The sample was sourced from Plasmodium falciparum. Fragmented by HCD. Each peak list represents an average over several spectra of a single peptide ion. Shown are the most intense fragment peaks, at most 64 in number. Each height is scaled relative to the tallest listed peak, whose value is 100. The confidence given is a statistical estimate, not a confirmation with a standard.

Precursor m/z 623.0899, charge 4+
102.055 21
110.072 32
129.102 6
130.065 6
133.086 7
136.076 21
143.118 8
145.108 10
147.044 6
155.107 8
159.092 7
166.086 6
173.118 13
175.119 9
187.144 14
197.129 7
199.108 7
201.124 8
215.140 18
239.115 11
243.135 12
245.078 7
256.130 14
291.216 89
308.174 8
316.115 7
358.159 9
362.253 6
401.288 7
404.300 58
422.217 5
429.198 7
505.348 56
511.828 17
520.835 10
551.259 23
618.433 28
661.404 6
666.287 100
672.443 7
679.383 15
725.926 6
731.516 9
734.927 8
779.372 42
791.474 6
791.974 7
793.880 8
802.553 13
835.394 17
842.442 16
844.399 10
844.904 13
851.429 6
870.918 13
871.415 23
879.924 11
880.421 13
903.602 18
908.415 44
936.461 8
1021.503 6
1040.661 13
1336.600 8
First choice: [+144.1021]-YNEDLELEDAIHTAILTLK[+144.1021]
Match confidence: confident, 99%
Modifications: an iTRAQ 4-plex tag on the N-terminus and an iTRAQ 4-plex tag on K19; Chemical formula: C106[13C]6H181N25[15N]2O36; Calculated mass: 2488.3305 Da; Bond coverage: 16 of 18
Fragment assignments:
666.287	b4
291.216	y1
404.300	y2
505.348	y3
908.415	b6
779.372	b5
110.072	immonium H
618.433	y4
871.415	b14-NH3²⁺
551.259	b3
102.055	immonium E
136.076	immonium Y
215.140	LT internal
903.602	y7
511.828	y8-H2O²⁺
835.394	b13-H2O²⁺
187.144	LT-CO internal
880.421	a6
870.918	b14-H2O²⁺
844.904	b13²⁺ M+1
802.553	y6
1040.661	y8
243.135	LE internal
239.115	HT internal
879.924	b14²⁺
520.835	y8²⁺
844.399	b13²⁺
145.108	whole tag
731.516	y5
358.159	EDL internal
936.461	b15²⁺
793.880	b12²⁺
308.174	b1
1336.600	b10
734.927	y12²⁺
791.974	y13²⁺ M+1
316.115	EDA internal
429.198	LEDA internal
197.129	LT-H2O internal
245.078	ED internal
1021.503	b7
725.926	y12-H2O²⁺
791.474	y13²⁺
661.404	y11-H2O²⁺
422.217	b2